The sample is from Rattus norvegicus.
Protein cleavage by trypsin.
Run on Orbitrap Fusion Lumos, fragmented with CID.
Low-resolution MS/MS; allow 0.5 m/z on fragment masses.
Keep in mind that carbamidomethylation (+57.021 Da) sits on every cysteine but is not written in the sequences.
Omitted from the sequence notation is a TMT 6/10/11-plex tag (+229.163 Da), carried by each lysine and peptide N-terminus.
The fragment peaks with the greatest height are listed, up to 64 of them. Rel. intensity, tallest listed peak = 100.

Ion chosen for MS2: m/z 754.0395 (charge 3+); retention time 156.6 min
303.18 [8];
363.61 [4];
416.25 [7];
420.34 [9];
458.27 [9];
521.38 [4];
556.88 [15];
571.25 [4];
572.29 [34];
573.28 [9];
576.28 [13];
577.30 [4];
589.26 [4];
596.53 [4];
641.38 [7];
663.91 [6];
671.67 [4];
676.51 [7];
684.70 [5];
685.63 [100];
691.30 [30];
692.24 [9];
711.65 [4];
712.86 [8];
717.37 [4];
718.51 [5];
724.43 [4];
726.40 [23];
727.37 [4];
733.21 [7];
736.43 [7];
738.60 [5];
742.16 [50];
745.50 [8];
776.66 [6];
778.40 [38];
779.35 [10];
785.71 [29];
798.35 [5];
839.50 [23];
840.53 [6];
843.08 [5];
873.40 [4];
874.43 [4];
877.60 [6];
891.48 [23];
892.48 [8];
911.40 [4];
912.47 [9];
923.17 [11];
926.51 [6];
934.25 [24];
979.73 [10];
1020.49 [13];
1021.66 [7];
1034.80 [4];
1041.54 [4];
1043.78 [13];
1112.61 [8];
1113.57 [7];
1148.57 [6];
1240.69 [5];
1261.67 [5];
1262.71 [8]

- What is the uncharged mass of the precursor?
  It comes to 2259.097 Da, via (m/z − 1.00728) × 3.

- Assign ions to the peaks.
  303.18 is y2, 416.25 is y3, 576.28 is y4, 691.30 is y5, 778.40 is y6, 891.48 is y7, 1020.49 is y8, 1148.57 is y9, 458.27 is b2, 572.29 is b3, 726.40 is b5, 839.50 is b6, 420.34 is b6++, 926.51 is b7, 1041.54 is b8, 1112.61 is b9, 556.88 is b9++, 1240.69 is b10, 685.63 is b11++, 742.16 is b12++, 785.71 is b13++, 843.08 is b14++, 923.17 is b15++, 979.73 is b16++, 1043.78 is b17++, 873.40 is y7-H2O, 641.38 is a4, 573.28 is b3 M+1, 577.30 is y4 M+1, 692.24 is y5 M+1, 727.37 is b5 M+1, 779.35 is y6 M+1, 840.53 is b6 M+1, 892.48 is y7 M+1, 1021.66 is y8 M+1, 1113.57 is b9 M+1

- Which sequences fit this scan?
    EVNPGLSDAQELSDCLQR (99%)